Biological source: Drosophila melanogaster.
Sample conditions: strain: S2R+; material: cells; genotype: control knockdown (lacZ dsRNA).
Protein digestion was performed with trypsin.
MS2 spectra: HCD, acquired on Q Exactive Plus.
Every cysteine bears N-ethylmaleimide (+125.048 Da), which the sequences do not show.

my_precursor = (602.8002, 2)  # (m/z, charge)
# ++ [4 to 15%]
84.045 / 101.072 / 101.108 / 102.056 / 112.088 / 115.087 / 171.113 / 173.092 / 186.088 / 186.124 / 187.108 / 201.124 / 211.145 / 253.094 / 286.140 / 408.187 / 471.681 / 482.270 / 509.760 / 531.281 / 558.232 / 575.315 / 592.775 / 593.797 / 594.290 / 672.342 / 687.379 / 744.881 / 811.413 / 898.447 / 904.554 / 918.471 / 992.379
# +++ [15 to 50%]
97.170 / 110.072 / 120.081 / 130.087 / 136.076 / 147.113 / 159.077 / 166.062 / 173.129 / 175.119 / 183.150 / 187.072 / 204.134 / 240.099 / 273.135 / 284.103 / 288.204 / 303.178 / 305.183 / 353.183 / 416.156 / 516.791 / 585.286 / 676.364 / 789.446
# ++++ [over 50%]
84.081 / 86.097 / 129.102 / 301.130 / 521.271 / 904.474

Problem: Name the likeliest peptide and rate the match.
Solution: YHDLTGTELR (very high)

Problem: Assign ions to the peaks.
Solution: imm. E-H2O = 84.045, imm. L/I = 86.097, imm. E = 102.056, imm. H = 110.072, imm. R-NH3 = 112.088, imm. Y = 136.076, int. TG = 159.077, y1 = 175.119, int. HD = 253.094, a2 = 273.135, y2 = 288.204, b2 = 301.130, b3 = 416.156, y9^2+ = 521.271, y5 = 575.315, parent-H2O^2+ = 593.797, parent-NH3^2+ = 594.290, y6 = 676.364, y7 = 789.446, y8 = 904.474

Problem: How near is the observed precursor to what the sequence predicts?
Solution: The calculated value is m/z 602.8015, and the resulting error is -2.1 ppm.

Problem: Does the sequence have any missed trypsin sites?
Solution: Missed sites: 0.

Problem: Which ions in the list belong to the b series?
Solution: b2 and b3.